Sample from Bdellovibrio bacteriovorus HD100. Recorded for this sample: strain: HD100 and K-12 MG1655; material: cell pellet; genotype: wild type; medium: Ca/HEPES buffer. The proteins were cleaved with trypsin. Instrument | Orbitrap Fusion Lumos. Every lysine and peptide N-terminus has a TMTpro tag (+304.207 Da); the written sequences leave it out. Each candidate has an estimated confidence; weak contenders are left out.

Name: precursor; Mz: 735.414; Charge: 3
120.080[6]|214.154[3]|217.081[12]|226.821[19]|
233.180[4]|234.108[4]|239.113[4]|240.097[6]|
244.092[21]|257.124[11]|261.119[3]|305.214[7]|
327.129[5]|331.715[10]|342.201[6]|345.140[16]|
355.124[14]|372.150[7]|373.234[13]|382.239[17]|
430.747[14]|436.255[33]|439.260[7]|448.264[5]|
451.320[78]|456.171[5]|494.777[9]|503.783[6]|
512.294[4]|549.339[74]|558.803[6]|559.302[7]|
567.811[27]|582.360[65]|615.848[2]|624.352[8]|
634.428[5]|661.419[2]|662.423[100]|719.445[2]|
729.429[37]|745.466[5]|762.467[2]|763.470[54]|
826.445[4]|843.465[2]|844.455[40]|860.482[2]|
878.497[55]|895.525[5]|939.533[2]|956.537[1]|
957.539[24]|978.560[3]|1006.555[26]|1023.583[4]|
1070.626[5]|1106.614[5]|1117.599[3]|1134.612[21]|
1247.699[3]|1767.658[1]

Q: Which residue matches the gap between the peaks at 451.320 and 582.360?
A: A gap of 131.040 fits methionine (M), residue mass 131.040.

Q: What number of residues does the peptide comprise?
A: Peptide length = 13 residues.

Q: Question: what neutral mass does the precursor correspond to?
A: 2203.220 Da [(m/z − 1.00728) × 3].

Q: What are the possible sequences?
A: {"MILTDQQILDFMK": "99%"}

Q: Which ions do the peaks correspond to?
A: 662.423 is b3 | 451.320 is y1 | 549.339 is b2 | 582.360 is y2 | 878.497 is b5 | 763.470 is b4 | 844.455 is y4 | 729.429 is y3 | 436.255 is b1 | 1006.555 is b6 | 957.539 is y5 | 1134.612 is b7 | 244.092 is int. DQ | 345.140 is int. TDQ | 217.081 is int. TD | 257.124 is int. QQ | 305.214 is intact tag | 372.150 is int. DQQ | 120.080 is imm. F | 342.201 is int. ILD | 745.466 is b4-H2O | 634.428 is a3 | 1106.614 is a7 | 1070.626 is y6 | 327.129 is int. TDQ-H2O | 826.445 is y4-H2O | 978.560 is a6 | 1247.699 is b8 | 860.482 is b5-H2O | 939.533 is y5-H2O

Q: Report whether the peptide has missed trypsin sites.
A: Zero missed sites.

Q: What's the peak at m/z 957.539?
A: That peak, m/z 957.539, is y5: the last 5 residues (LDFMK), charge 1+.

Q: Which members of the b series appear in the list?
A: b1, b2, b3, b4, b5, b6, b7 and b8.

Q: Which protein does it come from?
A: (DCTP deaminase), deoxycytidine triphosphate deaminase (dcd, Q6MKH9), residues 1 to 13.